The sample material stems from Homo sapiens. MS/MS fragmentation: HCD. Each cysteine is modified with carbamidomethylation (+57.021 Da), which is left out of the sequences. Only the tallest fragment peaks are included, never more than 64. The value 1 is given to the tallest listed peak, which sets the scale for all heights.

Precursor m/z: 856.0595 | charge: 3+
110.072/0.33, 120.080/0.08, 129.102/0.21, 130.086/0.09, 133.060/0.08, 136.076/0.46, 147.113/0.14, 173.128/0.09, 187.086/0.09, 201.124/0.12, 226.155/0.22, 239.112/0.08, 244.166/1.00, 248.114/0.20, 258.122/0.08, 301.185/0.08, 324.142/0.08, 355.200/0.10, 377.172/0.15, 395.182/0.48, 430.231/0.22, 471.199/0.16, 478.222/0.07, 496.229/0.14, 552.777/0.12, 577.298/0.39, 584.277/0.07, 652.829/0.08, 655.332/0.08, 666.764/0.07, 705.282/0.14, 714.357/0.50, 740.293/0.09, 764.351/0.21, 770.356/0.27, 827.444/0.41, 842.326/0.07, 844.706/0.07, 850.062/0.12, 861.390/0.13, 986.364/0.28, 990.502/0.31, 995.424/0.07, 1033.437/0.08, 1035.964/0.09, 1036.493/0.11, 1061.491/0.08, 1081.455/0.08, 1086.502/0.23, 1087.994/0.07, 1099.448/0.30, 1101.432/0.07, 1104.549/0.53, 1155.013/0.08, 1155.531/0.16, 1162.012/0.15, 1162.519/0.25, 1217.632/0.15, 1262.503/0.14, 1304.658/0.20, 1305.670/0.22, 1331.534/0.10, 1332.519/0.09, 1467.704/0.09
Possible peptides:
#1 AWHTEDMDLYSINYLHFGEPK | secure
PTMs: none | Chemical formula: C118H164N28O35S | Explained intensity: 82% | Bonds covered: 16 of 20 | Neutral mass: 2565.157 Da
Peak assignments:
mz,ion
110.07,imm(H)
120.08,imm(F)
129.10,y1-H2O
130.09,y1-NH3
136.08,imm(Y)
147.11,y1
173.13,int. SI-CO
201.12,int. SI
226.16,y2-H2O
239.11,int. HT
244.17,y2
258.12,b2
355.20,y3-H2O
377.17,b3-H2O
395.18,b3
430.23,y4
471.20,int. HFGE
478.22,b4-H2O
496.23,b4
552.78,y9^2
577.30,y5
652.83,y11^2
714.36,y6
740.29,b6
770.36,y19^3
827.44,y7
850.06,p-H2O^3
986.36,b8
990.50,y8
1035.96,y17^2
1081.46,b9-H2O
1086.50,y18^2
1099.45,b9
1104.55,y9
1155.01,y19^2
1162.01,b19^2
1162.52,b19^2+i
1217.63,y10
1262.50,b10
1304.66,y11
1305.67,y11+i
1331.53,b11-H2O
1467.70,y12